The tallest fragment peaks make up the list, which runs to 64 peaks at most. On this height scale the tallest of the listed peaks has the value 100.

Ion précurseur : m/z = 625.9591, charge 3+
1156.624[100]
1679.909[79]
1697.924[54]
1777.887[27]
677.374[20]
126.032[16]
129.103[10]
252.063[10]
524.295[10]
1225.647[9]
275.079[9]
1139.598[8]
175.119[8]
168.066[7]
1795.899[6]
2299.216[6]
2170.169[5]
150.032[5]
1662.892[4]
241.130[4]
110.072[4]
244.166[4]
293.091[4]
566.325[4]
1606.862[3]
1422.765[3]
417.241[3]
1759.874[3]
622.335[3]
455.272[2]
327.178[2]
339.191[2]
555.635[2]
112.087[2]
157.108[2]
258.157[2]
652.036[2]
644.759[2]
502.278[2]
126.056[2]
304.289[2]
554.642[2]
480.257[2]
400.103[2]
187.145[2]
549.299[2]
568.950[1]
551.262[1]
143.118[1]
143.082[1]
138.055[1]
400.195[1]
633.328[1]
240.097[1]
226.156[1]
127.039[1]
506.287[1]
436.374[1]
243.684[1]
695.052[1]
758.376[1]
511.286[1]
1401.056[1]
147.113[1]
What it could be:
* TRS(+79.97)KS(+79.97)PPERPPPPNR | very strong
PTMs: phosphorylation on S3 and phosphorylation on S5
Mass error: +0.1 ppm
Intensity explained: 35%
Bonds covered: 5 of 14
From protein: SH2 domain-containing protein (A0A913WW29)
Protein's organism: Exaiptasia diaphana
Order taken from the database: T1-R2, S3-S5, P6-E8, P10-N14
Peak labels: {"112.087": "R-NH3 immonium", "157.108": "y1-H2O", "175.119": "y1", "241.130": "b2-NH3", "258.157": "b2", "327.178": "b3-H3PO4", "339.191": "y6^2+", "417.241": "y7^2+", "455.272": "b4-H3PO4", "480.257": "int. PPER", "551.262": "b9-H3PO4^2+", "677.374": "y6", "1139.598": "y10-NH3", "1156.624": "y10", "1225.647": "y11-H3PO4"}

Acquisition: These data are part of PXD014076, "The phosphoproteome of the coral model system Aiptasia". In terms of species, the sample is from Exaiptasia diaphana. Urea lysis, FASP trypsin/Lys-C digestion, high pH reversed-phase fractionation, TiO2 phosphopeptide enrichment, nanoLC on C18 with Q Exactive HF (DDA) or Orbitrap Fusion Lumos (DIA). Recorded for this sample: material: whole anemones; extract: TiO2 phosphopeptide enrichment after high pH fractionation. Digestion: trypsin. Fragment m/z values are singly charged equivalents where a charge could be assigned, and as recorded otherwise.